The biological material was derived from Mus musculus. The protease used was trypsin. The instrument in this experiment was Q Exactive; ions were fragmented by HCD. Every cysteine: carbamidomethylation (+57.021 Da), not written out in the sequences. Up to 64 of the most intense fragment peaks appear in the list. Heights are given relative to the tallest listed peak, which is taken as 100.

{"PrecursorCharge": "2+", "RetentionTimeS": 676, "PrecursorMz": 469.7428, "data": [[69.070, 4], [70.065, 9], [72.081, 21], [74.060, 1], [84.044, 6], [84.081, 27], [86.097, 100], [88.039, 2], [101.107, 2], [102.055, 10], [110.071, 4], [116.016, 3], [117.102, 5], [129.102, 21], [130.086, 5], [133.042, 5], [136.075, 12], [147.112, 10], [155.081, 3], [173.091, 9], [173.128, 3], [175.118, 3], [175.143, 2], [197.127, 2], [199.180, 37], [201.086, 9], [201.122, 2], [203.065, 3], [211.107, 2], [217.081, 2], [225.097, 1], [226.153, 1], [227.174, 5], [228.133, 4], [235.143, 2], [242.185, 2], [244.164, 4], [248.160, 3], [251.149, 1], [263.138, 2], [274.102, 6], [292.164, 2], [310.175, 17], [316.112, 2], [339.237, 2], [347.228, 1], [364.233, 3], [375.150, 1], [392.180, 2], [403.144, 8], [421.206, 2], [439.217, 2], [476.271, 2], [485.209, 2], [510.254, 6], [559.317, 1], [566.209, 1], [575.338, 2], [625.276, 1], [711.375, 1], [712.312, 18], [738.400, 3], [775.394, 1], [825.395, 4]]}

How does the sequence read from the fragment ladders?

The precursor appears at m/z 469.7428 with charge 2+; its neutral mass is 937.471 Da.

From a start of water plus a proton (19.018), the y ions read from the C-terminal end:
y1 147.112: +128.094 = K
y2 310.175: +163.063 = Y
y3 439.217: +129.042 = E
y4 510.254: +71.037 = A
y5 625.276: +115.022 = D
y6 712.312: +87.036 = S
y7 825.395: +113.083 = L/I
From the last y ion to the intact peptide (MH+): 113.08 = L/I

The spectrum is assigned to IISDAEYK, calculated mass 937.476 Da. Caveat: nothing in these steps tells L from I.

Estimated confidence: near certain
Identified fragments: 147.112 y1; 310.175 y2; 439.217 y3; 510.254 y4; 625.276 y5; 712.312 y6; 825.395 y7; 227.174 b2; 129.102 y1-H2O; 130.086 y1-NH3; 292.164 y2-H2O; 421.206 y3-H2O; 199.180 a2; 173.091 int AE-CO; 173.128 int IS-CO; 201.086 int AE; 201.122 int IS; 203.065 int SD; 274.102 int SDA; 316.112 int DAE; 403.144 int SDAE; 84.044 immonium E-H2O; 84.081 immonium K-NH3; 86.097 immonium L/I; 88.039 immonium D; 101.107 immonium K; 102.055 immonium E; 136.075 immonium Y